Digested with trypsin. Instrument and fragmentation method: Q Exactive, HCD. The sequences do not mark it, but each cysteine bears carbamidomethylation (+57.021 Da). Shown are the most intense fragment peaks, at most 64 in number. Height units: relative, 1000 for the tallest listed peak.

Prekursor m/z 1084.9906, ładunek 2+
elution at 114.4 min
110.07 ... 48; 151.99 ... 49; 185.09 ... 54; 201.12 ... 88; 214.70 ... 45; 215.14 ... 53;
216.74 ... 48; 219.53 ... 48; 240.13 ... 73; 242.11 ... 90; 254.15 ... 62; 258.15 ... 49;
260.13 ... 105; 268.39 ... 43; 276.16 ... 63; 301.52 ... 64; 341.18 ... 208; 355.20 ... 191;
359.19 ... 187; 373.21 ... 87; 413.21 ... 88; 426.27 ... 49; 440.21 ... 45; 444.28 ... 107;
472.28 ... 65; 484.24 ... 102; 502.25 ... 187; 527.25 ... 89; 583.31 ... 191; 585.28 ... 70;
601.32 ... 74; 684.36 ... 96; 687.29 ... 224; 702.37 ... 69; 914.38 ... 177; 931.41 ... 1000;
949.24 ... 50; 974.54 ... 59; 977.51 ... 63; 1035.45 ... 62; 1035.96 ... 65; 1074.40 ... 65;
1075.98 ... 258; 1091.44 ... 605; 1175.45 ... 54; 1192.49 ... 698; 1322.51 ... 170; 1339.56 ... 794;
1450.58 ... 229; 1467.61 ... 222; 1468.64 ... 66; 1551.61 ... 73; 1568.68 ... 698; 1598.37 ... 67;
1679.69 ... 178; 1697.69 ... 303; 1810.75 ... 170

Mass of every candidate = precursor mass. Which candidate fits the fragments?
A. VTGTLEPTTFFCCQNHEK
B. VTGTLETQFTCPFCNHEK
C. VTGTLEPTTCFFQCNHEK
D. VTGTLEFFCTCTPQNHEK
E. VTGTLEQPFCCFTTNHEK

Option B.

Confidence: confident
Annotated peaks: 276.16 is y2, 413.21 is y3, 527.25 is y4, 687.29 is y5, 931.41 is y7, 1091.44 is y8, 1192.49 is y9, 1339.56 is y10, 1467.61 is y11, 1568.68 is y12, 1697.69 is y13, 1035.45 is y17(2+), 201.12 is b2, 258.15 is b3, 359.19 is b4, 472.28 is b5, 601.32 is b6, 702.37 is b7, 977.51 is b9, 914.38 is y7-NH3, 1074.40 is y8-NH3, 1175.45 is y9-NH3, 1322.51 is y10-NH3, 1450.58 is y11-NH3, 1551.61 is y12-NH3, 1679.69 is y13-H2O, 240.13 is b3-H2O, 341.18 is b4-H2O, 583.31 is b6-H2O, 684.36 is b7-H2O, 444.28 is a5, 1075.98 is precursor-H2O(2+), 215.14 is int TL, 242.11 is int TGT-H2O, 260.13 is int TGT, 110.07 is immonium H